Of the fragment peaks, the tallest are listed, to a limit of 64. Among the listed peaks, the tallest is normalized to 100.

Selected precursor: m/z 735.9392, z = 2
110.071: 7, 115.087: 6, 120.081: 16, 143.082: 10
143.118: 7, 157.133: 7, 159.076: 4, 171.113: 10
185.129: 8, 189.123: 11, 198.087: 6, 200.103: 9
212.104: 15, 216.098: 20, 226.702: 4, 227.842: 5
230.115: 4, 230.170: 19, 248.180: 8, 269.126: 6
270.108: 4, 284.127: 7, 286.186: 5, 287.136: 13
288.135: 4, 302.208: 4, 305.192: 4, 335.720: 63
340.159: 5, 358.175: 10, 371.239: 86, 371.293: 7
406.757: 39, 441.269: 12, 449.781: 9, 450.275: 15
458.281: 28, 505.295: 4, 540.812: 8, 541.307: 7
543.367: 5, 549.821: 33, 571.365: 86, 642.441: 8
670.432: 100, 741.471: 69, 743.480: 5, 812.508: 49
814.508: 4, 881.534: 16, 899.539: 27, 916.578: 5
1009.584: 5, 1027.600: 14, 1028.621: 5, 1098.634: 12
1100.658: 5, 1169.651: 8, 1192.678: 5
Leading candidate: [+229.1629]-K[+100.0160]LVAASQAALGL
Assignment confidence: probable, 90%
Modified residues: a TMT 6/10/11-plex tag on the N-terminus and succinylation on K1 | Mass error: -1.2 ppm | Intensity explained: 67% | Protein: Albumin (ALB, P02768) | Position in protein: 598-609 | Species: Homo sapiens
Fragment annotation: 115.087 = int. AA-CO, 143.082 = int. AA, 157.133 = int. AL-CO, 159.076 = int. AS, 171.113 = y2-H2O, 185.129 = int. AL, 189.123 = y2, 198.087 = int. SQ-H2O, 200.103 = int. QA, 212.104 = int. AAS-H2O, 216.098 = int. SQ, 230.115 = int. AAS, 230.170 = whole tag, 269.126 = int. ASQ-H2O, 287.136 = int. ASQ, 302.208 = y3, 441.269 = b6-H2O++, 450.275 = b6++, 458.281 = b1, 505.295 = b7-H2O++, 540.812 = b8-H2O++, 541.307 = b8-NH3++, 543.367 = a2, 549.821 = b8++, 571.365 = b2, 642.441 = a3, 670.432 = b3, 741.471 = b4, 812.508 = b5, 881.534 = b6-H2O, 899.539 = b6, 1009.584 = b7-H2O, 1027.600 = b7, 1098.634 = b8

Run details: Sample: Homo sapiens. The sample: material: vitreous humor. The protein sample was treated with trypsin for digestion. Acquisition details: instrument Orbitrap Exploris 480, fragmentation HCD.